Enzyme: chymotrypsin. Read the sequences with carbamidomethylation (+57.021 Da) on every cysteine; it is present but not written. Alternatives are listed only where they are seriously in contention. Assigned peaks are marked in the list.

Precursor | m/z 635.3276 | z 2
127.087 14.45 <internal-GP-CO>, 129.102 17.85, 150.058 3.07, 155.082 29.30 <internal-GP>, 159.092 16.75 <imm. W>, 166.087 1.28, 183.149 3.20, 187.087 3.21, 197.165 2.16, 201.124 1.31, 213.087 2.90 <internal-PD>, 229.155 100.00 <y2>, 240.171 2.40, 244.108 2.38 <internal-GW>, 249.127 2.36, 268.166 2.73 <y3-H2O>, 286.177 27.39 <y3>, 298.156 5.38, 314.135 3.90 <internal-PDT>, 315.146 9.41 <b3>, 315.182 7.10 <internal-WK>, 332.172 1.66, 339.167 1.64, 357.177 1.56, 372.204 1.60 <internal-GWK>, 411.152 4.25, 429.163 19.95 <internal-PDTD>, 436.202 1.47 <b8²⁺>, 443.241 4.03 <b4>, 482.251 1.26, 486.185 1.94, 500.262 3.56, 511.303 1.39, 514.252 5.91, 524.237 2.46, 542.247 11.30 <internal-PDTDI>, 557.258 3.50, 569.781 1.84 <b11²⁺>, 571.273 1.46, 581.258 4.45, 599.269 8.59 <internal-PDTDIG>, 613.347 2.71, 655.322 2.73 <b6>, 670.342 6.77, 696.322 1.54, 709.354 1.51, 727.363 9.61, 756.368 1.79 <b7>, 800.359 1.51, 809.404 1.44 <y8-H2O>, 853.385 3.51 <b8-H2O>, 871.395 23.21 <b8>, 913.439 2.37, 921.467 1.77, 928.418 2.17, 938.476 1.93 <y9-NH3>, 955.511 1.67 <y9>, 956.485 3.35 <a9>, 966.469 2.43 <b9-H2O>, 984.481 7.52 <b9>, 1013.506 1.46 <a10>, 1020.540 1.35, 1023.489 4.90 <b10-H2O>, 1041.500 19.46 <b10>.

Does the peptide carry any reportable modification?
None to report.

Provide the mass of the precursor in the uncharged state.
1268.641 Da. Working: subtract the proton mass 1.00728 from the m/z, then multiply by 2.

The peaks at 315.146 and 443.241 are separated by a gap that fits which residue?
Here the gap is 128.095, a match for lysine (K) with its residue mass of 128.095.

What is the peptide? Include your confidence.
AGWKPDTDIGPL
Probability correct: 99%

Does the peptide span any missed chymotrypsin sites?
1 found, after W3.

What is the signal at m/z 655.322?
At m/z 655.322 the ion is b6, which denotes the first 6 residues (AGWKPD), charge 1+.

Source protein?
Probable methylmalonate-semialdehyde/malonate-semialdehyde dehydrogenase [acylating], mitochondrial (alh-8, P52713), residues 337 to 348.

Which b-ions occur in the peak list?
b3, b4, b6, b7, b8, b9, b10 and b11.